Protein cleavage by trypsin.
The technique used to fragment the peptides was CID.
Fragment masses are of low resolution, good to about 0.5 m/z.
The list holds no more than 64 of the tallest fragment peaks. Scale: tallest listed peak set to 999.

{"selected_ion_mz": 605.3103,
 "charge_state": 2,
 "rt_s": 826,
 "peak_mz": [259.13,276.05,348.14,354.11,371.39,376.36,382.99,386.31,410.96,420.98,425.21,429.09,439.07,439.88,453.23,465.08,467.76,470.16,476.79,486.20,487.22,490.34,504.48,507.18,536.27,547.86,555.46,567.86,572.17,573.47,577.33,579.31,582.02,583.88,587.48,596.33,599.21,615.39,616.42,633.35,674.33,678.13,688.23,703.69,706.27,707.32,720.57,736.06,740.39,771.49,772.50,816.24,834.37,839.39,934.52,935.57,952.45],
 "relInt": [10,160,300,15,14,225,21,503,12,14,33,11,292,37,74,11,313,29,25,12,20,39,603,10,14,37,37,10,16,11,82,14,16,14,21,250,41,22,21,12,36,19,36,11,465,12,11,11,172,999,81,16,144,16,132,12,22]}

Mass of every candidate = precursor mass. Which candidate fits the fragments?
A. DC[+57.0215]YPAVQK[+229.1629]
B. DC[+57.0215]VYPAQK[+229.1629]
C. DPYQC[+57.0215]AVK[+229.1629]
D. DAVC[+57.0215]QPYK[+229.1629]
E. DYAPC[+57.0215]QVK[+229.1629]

The answer is A.

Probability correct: 0.99
Fragment ions: y1 (376.36), y2 (504.48), y4 (674.33), y5 (771.49), y5^2 (386.31), y6 (934.52), y6^2 (467.76), y7^2 (547.86), b2 (276.05), b3 (439.07), b6 (706.27), b7 (834.37), y2-NH3 (487.22), b6-H2O (688.23), prec-H2O^2 (596.33), b3 13C (439.88), b6 13C (707.32), y5 13C (772.50), y6 13C (935.57)